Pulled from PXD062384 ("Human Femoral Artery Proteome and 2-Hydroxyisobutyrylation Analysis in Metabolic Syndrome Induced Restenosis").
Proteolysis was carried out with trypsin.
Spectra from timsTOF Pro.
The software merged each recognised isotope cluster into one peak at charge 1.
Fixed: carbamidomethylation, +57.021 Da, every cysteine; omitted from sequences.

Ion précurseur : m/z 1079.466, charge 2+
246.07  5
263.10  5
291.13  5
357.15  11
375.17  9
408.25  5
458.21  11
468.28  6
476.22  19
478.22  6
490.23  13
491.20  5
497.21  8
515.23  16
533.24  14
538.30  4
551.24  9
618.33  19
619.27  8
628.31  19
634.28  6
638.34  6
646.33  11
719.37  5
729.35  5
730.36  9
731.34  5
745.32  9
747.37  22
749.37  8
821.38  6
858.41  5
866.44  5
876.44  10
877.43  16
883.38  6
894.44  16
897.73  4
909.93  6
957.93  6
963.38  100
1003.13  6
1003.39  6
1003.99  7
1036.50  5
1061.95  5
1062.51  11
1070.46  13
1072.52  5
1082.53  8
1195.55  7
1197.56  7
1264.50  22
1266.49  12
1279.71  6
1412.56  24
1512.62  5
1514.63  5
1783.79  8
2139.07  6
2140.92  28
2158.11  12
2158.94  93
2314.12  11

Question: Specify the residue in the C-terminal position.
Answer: It is arginine (R).

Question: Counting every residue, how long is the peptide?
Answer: 18 residues.

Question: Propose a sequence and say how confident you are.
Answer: CTITGLTFWDPSCEAEDR, very high

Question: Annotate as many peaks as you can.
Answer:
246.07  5 ?
263.10  5 ?
291.13  5 ?
357.15  11 b3-18
375.17  9 b3
408.25  5 ?
458.21  11 b4-18
468.28  6 ?
476.22  19 b4
478.22  6 ?
490.23  13 y4
491.20  5 ?
497.21  8 ?
515.23  16 b5-18
533.24  14 b5
538.30  4 ?
551.24  9 ?
618.33  19 ?
619.27  8 y5
628.31  19 b6-18
634.28  6 ?
638.34  6 ?
646.33  11 b6
719.37  5 ?
729.35  5 b7-18
730.36  9 ?
731.34  5 ?
745.32  9 ?
747.37  22 b7
749.37  8 ?
821.38  6 ?
858.41  5 ?
866.44  5 ?
876.44  10 b8-18
877.43  16 ?
883.38  6 y15-18^2
894.44  16 b8
897.73  4 ?
909.93  6 ?
957.93  6 ?
963.38  100 y8
1003.13  6 ?
1003.39  6 ?
1003.99  7 ?
1036.50  5 ?
1061.95  5 ?
1062.51  11 b9-18
1070.46  13 precursor-18^2
1072.52  5 ?
1082.53  8 ?
1195.55  7 b10
1197.56  7 ?
1264.50  22 y10
1266.49  12 ?
1279.71  6 ?
1412.56  24 ?
1512.62  5 y12
1514.63  5 ?
1783.79  8 y15
2139.07  6 ?
2140.92  28 ?
2158.11  12 ?
2158.94  93 ?
2314.12  11 ?